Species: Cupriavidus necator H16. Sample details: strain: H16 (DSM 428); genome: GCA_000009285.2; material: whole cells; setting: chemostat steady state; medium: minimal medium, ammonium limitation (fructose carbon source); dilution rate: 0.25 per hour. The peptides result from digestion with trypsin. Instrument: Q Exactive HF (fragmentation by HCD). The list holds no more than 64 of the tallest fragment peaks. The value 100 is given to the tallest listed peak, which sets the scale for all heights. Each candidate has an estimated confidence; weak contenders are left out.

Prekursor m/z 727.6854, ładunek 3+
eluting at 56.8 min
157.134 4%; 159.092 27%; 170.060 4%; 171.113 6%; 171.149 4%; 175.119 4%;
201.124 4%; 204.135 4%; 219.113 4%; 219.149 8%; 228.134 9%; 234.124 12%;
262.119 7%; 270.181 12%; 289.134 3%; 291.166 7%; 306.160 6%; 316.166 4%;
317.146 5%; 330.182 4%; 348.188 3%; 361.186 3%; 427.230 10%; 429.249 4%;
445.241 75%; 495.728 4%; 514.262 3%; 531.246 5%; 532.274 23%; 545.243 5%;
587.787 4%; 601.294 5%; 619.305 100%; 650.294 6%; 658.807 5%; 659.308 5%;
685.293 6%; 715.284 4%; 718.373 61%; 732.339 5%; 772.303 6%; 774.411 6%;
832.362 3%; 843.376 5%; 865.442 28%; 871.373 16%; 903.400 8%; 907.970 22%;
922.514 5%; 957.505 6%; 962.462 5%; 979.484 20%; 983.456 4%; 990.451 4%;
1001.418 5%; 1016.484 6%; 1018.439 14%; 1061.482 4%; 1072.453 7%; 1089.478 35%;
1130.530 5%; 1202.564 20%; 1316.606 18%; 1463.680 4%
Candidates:
- WFDEHGVFALNFVSSPGSGK, probability 99%
Modifications: none | Chemical formula: C102H141N25O29 | Calculated mass: 2180.0327 Da | Bond coverage: 14 of 19 | Source protein: Hydrogenase maturation factor HypB (hypB2, Q7WXM8) | Precursor neutral mass: 2180.034 Da | Residues the ladder does not order: W1-H5, G19-K20
Annotation: 159.092: imm(W), 204.135: y2, 219.113: int FA, 228.134: int LN, 234.124: int NF-CO, 262.119: int NF, 291.166: y3, 306.160: a2, 348.188: y4, 361.186: int NFV, 427.230: y5-H2O, 445.241: y5, 514.262: y6-H2O, 532.274: y6, 545.243: b9^2, 601.294: y7-H2O, 619.305: y7, 650.294: b11-NH3^2, 658.807: b11^2, 659.308: b11^2 M+1, 715.284: b5, 718.373: y8, 732.339: b12^2, 772.303: b6, 843.376: a7, 865.442: y9, 871.373: b7, 962.462: y10-NH3, 979.484: y10, 990.451: a8, 1018.439: b8, 1061.482: a9, 1089.478: b9, 1202.564: b10, 1316.606: b11, 1463.680: b12